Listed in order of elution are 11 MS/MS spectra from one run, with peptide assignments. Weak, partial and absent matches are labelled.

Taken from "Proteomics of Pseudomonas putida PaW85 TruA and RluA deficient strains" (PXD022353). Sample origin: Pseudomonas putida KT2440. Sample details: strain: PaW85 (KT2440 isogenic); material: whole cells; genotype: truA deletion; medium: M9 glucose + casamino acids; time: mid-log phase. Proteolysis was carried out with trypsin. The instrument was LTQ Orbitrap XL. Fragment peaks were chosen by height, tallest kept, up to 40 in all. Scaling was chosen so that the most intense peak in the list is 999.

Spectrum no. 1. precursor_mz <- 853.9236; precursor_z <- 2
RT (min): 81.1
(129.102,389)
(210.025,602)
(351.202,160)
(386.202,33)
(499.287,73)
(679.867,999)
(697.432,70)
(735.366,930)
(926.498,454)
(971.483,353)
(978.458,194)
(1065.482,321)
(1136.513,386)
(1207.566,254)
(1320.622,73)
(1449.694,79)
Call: KQELAASAGDPTADGFK picked at isotope +1, almost certain
Calculated mass: 1704.8319 Da; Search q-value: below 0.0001; Observed mass: 1705.833 Da (M+1 peak)
Labelled peaks:
  129.102 y(1)-H2O
  351.202 y(3)
  386.202 b(3)
  499.287 b(4)
  735.366 y(7)
  971.483 b(10)
  978.458 y(10)
  1065.482 y(11)
  1136.513 y(12)
  1207.566 y(13)
  1320.622 y(14)
  1449.694 y(15)

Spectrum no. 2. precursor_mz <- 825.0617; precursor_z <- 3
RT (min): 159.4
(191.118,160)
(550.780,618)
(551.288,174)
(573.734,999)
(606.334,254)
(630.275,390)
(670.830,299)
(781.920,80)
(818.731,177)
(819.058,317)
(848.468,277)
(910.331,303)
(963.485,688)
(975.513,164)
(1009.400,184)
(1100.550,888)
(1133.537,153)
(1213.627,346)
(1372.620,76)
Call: EAC(+57.02)DRYDVHLIHDEIAVGFGR picked at isotope +1, highly likely
Calculated mass: 2471.1652 Da; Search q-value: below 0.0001; Observed mass: 2472.163 Da (M+1 peak)
Labelled peaks:
  550.780 y(10) 2+
  573.734 b(9) 2+
  606.334 y(6)
  630.275 b(10) 2+
  781.920 y(14) 2+
  818.731 p-H2O 3+
  819.058 p-NH3 3+
  848.468 y(8)
  910.331 b(7)
  963.485 y(9)
  1009.400 b(8)
  1100.550 y(10)
  1213.627 y(11)
  1372.620 b(11)

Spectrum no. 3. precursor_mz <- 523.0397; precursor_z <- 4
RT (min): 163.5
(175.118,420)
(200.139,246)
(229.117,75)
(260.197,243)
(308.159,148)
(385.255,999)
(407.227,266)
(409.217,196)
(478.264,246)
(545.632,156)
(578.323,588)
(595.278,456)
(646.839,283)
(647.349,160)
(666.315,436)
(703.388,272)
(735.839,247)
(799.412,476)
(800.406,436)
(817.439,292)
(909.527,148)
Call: AGNLVEVLHAYRPPADPIR picked at isotope +1, highly likely
Calculated mass: 2087.1276 Da; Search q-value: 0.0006; Observed mass: 2088.130 Da (M+1 peak)
Labelled peaks:
  175.118 y(1)
  229.117 VE internal
  385.255 y(3)
  578.323 y(10) 2+
  646.839 y(11) 2+
  703.388 y(12) 2+
  817.439 y(14) 2+

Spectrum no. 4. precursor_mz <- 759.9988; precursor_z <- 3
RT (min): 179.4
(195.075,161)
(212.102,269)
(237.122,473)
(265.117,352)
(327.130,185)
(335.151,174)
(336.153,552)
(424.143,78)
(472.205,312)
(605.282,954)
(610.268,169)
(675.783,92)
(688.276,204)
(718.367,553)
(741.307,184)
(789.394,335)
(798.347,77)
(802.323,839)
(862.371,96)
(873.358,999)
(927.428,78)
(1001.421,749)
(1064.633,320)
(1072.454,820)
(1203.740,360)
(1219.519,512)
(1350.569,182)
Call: NPNDIELMMFAQANSEHC(+57.02)R picked at isotope +1, highly likely
Calculated mass: 2275.9773 Da; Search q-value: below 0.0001; Observed mass: 2276.975 Da (M+1 peak)
Labelled peaks:
  195.075 b(2)-NH3
  212.102 b(2)
  327.130 PND internal
  335.151 y(2)
  424.143 b(4)-NH3
  472.205 y(3)
  610.268 y(10) 2+
  675.783 y(11) 2+
  688.276 y(5)
  741.307 y(12) 2+
  802.323 y(6)
  862.371 y(14) 2+
  873.358 y(7)
  927.428 b(8)
  1001.421 y(8)
  1072.454 y(9)
  1219.519 y(10)
  1350.569 y(11)

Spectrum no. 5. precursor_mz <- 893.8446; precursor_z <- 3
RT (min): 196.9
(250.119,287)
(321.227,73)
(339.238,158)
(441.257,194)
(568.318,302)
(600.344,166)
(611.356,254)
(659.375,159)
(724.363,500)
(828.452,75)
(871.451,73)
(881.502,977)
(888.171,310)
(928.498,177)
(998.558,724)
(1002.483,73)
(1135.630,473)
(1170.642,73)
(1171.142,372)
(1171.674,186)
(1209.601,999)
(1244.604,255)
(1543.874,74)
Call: KPLPHLLATTNMILHGIEVPSQIR picked at isotope +1, highly likely
Calculated mass: 2677.5102 Da; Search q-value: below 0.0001; Observed mass: 2678.512 Da (M+1 peak)
Labelled peaks:
  321.227 b(3)-H2O
  339.238 b(3)
  568.318 y(10) 2+
  600.344 y(5)
  659.375 b(12) 2+
  828.452 y(7)
  998.558 y(9)
  1135.630 y(10)
  1170.642 y(21) 2+
  1171.142 y(21) 2+ isotope
  1543.874 b(14)

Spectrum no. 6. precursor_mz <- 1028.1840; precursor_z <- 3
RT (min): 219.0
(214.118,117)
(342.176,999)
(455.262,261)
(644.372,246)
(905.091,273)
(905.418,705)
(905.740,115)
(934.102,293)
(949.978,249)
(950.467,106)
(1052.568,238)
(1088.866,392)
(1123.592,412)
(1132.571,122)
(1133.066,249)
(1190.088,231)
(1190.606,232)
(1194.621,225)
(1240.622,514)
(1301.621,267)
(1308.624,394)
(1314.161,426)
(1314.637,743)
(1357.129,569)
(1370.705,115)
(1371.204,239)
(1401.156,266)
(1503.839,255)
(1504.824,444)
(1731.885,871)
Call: NVQLFTN(+0.98)GEFAKPLGGVADYSLDAEVGLR picked at isotope +1, highly likely
Calculated mass: 3080.5455 Da; Observed mass: 3081.530 Da (M+1 peak)
Labelled peaks:
  214.118 b(2)
  342.176 b(3)
  455.262 b(4)
  644.372 y(6)
  1123.592 y(22)-H2O 2+
  1132.571 y(22) 2+
  1133.066 y(22) 2+ isotope
  1190.088 y(23) 2+
  1240.622 y(24) 2+
  1308.624 y(12)
  1314.161 y(25) 2+
  1370.705 y(26) 2+
  1371.204 y(26) 2+ isotope
  1731.885 y(17)

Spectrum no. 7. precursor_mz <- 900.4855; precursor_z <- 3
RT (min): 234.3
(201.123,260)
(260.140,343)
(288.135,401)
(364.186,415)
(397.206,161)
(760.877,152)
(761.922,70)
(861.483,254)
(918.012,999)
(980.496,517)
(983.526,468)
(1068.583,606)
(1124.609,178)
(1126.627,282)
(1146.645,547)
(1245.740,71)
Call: SIYAQGLMPAAVNHVALTPLSFIER picked at isotope +1, highly likely
Calculated mass: 2697.4312 Da; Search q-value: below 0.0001; Observed mass: 2698.435 Da (M+1 peak)
Labelled peaks:
  201.123 b(2)
  364.186 b(3)
  861.483 y(7)
  918.012 y(17) 2+
  983.526 y(18) 2+
  1068.583 y(20) 2+
  1146.645 y(10)

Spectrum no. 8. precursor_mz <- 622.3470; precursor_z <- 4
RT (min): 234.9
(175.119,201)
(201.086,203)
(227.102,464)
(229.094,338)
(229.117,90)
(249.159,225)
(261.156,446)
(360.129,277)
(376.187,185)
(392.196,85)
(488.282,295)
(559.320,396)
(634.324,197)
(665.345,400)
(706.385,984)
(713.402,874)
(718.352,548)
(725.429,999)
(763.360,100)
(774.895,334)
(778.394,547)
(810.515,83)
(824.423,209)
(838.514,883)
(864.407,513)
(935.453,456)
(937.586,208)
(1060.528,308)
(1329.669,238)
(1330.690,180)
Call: LRDIGGLIVIDFIDMTPAKNQR picked at isotope +1, highly likely
Calculated mass: 2484.3523 Da; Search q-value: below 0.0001; Observed mass: 2485.359 Da (M+1 peak)
Labelled peaks:
  175.119 y(1)
  229.117 DI internal
  376.187 IDF internal
  713.402 y(6)
  718.352 y(12) 2+
  725.429 b(7)
  774.895 y(13) 2+
  810.515 a(8)
  824.423 y(14) 2+
  838.514 b(8)
  937.586 b(9)

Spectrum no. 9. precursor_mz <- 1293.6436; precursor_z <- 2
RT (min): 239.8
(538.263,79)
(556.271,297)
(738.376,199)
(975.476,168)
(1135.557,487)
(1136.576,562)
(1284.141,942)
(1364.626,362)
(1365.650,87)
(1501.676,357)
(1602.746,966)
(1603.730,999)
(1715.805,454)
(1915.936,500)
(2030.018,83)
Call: AGGEGLAISLITHNDWNLMSSIER picked at isotope +2, highly likely
Calculated mass: 2583.2751 Da; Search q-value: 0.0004; Observed mass: 2585.273 Da (M+2 peak)
Labelled peaks:
  538.263 b(7)-H2O
  556.271 b(7)
  738.376 b(9)-H2O
  1135.557 y(9)
  1284.141 p-NH3 2+
  1364.626 y(11)
  1501.676 y(12)
  1602.746 y(13)
  1715.805 y(14)
  1915.936 y(16)

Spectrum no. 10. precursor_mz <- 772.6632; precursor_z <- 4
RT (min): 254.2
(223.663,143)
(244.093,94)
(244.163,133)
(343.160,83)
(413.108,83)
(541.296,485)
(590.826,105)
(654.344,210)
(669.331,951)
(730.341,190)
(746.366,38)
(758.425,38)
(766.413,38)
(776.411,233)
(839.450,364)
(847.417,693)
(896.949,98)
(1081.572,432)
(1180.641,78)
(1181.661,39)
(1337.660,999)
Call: VRLPC(+57.02)GGVLEVLVENLPVEC(+57.02)EVQAHLR picked at isotope +2, about even
Observed mass: 3086.624 Da (M+2 peak)
Labelled peaks:
  244.093 EN internal
  343.160 VEN internal
  541.296 b(10) 2+
  590.826 b(11) 2+
  669.331 y(11) 2+
  839.450 b(8)
  847.417 y(14) 2+
  896.949 y(15) 2+
  1081.572 b(10)
  1180.641 b(11)
  1337.660 y(11)

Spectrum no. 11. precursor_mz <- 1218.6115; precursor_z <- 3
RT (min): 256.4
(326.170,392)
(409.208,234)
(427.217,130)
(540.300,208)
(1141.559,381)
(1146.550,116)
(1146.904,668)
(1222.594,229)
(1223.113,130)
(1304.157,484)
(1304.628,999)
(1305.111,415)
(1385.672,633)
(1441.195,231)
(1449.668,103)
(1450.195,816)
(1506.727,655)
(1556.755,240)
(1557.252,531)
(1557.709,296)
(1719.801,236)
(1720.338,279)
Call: LTPDLTLQYYYSN(+0.98)LEDFYKQHFLGATHVFK picked at isotope +1, less likely; LTPDLTLQYYYSNLEDFYKQ(+0.98)HFLGATHVFK picked at isotope +1, less likely; LTPDLTLQYYYSNLEDFYKQHFLGATHVFK picked at isotope +2, less likely
Either deamidation, or the instrument picked a heavier isotope.
Observed mass: 3652.813 Da (M+1 peak)
Labelled peaks (best match):
  326.170 PDL internal
  409.208 b(4)-H2O
  427.217 b(4)
  540.300 b(5)
  1141.559 y(19) 2+
  1304.628 y(21) 2+
  1441.195 y(23)-H2O 2+
  1450.195 y(23) 2+
  1506.727 y(24) 2+
  1557.252 y(25) 2+